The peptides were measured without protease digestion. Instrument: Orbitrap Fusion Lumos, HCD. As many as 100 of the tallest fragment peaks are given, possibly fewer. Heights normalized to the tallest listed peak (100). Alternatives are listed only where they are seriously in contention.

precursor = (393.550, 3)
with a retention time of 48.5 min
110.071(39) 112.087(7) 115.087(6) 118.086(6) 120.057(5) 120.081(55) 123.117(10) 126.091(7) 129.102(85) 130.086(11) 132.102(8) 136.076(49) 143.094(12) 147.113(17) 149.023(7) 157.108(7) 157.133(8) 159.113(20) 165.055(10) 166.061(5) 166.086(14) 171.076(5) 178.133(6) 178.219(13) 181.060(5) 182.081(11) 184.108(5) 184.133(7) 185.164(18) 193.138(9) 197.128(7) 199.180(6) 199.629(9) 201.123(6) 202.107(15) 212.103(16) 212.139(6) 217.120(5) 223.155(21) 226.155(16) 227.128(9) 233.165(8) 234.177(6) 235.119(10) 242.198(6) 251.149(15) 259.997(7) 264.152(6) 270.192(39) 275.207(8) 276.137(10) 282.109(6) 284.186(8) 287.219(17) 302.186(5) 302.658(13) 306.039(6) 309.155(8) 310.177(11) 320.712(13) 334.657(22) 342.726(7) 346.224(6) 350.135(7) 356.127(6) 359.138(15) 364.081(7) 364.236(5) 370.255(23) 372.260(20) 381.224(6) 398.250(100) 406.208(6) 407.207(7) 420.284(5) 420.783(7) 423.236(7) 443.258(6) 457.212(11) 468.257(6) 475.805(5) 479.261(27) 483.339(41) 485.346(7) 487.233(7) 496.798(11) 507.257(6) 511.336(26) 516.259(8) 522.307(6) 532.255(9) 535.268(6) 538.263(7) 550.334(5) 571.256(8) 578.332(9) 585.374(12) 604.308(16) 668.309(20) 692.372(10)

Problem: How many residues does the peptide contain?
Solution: 9 residues.

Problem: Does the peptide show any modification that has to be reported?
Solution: Yes. To be listed: oxidation on M7.

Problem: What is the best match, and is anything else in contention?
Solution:
1. RLQLPNM(+15.99)KY | almost certain

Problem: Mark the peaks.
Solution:
b3 398.250
imm Y 136.076
a4 483.339
b2 270.192
b4 511.336
a3 370.255
y5++ 334.657
y5 668.309
y5-CH4SO 604.308
int PNM(+15.99) 359.138
y5-CH4SO++ 302.658
y3 457.212
y2 310.177
y1 182.081
b3++ 199.629
y4 571.256
imm R-NH3 112.087
int PNM(+15.99)K 487.233
b3-NH3 381.224
y4-CH4SO 507.257
a2 242.198